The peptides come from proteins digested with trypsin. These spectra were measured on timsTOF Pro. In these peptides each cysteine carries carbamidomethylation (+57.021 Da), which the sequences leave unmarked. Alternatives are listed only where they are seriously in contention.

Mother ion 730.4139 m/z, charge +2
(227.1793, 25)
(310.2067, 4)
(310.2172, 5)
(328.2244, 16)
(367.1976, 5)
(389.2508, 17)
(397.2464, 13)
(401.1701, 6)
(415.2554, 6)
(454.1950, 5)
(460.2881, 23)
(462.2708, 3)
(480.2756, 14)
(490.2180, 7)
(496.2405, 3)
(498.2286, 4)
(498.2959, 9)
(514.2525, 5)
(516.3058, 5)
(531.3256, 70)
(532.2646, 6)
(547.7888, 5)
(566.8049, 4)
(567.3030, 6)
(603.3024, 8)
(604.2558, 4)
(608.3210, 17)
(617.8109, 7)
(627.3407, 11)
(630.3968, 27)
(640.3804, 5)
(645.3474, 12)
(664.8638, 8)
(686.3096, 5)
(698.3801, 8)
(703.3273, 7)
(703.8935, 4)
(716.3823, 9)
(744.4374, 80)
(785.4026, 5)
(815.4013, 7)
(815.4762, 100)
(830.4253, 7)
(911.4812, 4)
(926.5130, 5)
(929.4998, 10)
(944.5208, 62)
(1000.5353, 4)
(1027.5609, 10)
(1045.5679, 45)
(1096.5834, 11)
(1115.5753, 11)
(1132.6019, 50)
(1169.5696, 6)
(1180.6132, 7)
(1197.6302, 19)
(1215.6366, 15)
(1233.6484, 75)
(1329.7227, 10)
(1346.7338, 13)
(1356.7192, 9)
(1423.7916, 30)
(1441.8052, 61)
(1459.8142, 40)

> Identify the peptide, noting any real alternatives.
LLTSTEANVAALTR
Confidence: 0.99

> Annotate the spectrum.
227.18: b2
310.22: b3-H2O
328.22: b3
389.25: y3
397.25: b4-H2O
415.26: b4
460.29: y4
498.30: b5-H2O
516.31: b5
531.33: y5
566.80: y11++
608.32: y12-H2O++
627.34: b6-H2O
630.40: y6
645.35: b6
664.86: y13-H2O++
698.38: b7-H2O
716.38: b7
744.44: y7
815.48: y8
830.43: b8
911.48: b9-H2O
926.51: y9-H2O
929.50: b9
944.52: y9
1000.54: b10
1027.56: y10-H2O
1045.57: y10
1115.58: y11-NH3
1132.60: y11
1215.64: y12-H2O
1233.65: y12
1346.73: y13
1459.81: parent

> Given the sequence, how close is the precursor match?
The theoretical value, m/z 730.4094, yields a relative error of +6.2 ppm.

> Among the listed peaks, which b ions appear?
b2, b3, b4, b5, b6, b7, b8, b9 and b10.